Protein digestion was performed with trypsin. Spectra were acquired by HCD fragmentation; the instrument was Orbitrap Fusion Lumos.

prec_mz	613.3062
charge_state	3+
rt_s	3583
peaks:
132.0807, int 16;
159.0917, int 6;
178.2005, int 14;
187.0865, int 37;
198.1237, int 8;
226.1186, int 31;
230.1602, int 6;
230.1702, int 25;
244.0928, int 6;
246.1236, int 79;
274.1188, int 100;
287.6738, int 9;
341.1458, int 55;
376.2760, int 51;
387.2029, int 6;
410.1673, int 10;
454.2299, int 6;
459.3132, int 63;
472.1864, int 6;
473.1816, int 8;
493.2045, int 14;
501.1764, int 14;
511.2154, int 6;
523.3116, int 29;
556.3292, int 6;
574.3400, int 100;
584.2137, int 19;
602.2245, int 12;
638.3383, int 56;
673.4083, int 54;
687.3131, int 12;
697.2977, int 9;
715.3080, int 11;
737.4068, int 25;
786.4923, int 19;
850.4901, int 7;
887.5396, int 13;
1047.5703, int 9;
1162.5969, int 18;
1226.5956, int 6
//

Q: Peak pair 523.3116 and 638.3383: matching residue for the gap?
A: The spacing comes out at 115.0267. That corresponds to aspartate (D), residue mass 115.0269.

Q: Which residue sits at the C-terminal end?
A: Residue: lysine (K).

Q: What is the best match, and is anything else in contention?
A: SWLPQDC[Carbamidomethyl]TLVDM[Oxidation]K[TMT6plex] 0.99

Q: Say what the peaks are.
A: [(376.28, "y1"), (523.31, "y2"), (638.34, "y3"), (737.41, "y4"), (850.49, "y5"), (1226.60, "y8"), (274.12, "b2"), (387.20, "b3"), (459.31, "y2-CH4SO"), (574.34, "y3-CH4SO"), (673.41, "y4-CH4SO"), (786.49, "y5-CH4SO"), (887.54, "y6-CH4SO"), (1047.57, "y7-CH4SO"), (1162.60, "y8-CH4SO"), (246.12, "a2"), (341.15, "int(PQD)"), (454.23, "int(LPQD)"), (501.18, "int(PQDC[Carbamidomethyl])"), (602.22, "int(PQDC[Carbamidomethyl]T)"), (715.31, "int(PQDC[Carbamidomethyl]TL)"), (159.09, "imm. W"), (230.17, "tag ion")]

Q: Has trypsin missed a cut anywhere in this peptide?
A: It has none.